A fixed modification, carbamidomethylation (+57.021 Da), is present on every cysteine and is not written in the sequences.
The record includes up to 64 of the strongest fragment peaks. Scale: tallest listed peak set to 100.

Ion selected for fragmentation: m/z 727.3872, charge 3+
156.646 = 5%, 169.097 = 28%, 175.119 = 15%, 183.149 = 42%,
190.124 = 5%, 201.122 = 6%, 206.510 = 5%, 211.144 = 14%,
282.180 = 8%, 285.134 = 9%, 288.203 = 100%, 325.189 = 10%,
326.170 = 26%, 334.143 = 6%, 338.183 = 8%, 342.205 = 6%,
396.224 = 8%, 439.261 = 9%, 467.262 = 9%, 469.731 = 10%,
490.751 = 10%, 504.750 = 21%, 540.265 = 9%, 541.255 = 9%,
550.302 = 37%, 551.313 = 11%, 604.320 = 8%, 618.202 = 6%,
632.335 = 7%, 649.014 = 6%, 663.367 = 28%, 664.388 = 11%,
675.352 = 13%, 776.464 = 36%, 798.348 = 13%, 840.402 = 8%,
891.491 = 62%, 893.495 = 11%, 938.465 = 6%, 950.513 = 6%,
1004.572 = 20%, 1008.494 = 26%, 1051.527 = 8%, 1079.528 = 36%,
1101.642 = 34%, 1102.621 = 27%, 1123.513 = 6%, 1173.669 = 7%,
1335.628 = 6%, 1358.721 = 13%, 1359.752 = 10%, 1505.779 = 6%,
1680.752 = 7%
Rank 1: APINAAHFGEAPIDLIFDLR - very high, 99%
PTMs: none | Formula: C101H154N26O28 | Mass error: -1.3 ppm | Share of listed intensity explained: 73% | Bond coverage: 14 of 19 | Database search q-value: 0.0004 | Protein's organism: Cupriavidus metallidurans | Measured neutral mass: 2179.140 Da | Order taken from the database: A1-P2, A6-H7, G9-E10, F17-D18
Identified fragments: {"y1": 175.119, "y2": 288.203, "y4": 550.302, "y6": 776.464, "y7": 891.491, "y8": 1004.572, "y9": 1101.642, "y9 2+": 551.313, "y12": 1358.721, "y13": 1505.779, "b2": 169.097, "b3": 282.180, "b4": 396.224, "b5": 467.262, "b7": 675.352, "b7 2+": 338.183, "b10": 1008.494, "b10 2+": 504.750, "b11": 1079.528, "b11 2+": 540.265, "b18-NH3 2+": 938.465, "a11": 1051.527, "int. PI-CO": 183.149, "int. PI": 211.144, "int. HF": 285.134, "int. PIN": 325.189, "int. PID": 326.170, "int. PINAAH": 604.320}

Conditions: organism=Cupriavidus metallidurans CH34. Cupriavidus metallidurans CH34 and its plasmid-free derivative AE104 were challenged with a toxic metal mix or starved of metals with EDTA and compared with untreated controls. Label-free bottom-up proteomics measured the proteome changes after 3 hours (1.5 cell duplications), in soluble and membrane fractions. Experimental condition: medium: Tris-buffered mineral salt medium with sodium gluconate. Protease: trypsin. Fragmentation: HCD; instrument: Orbitrap Exploris 480.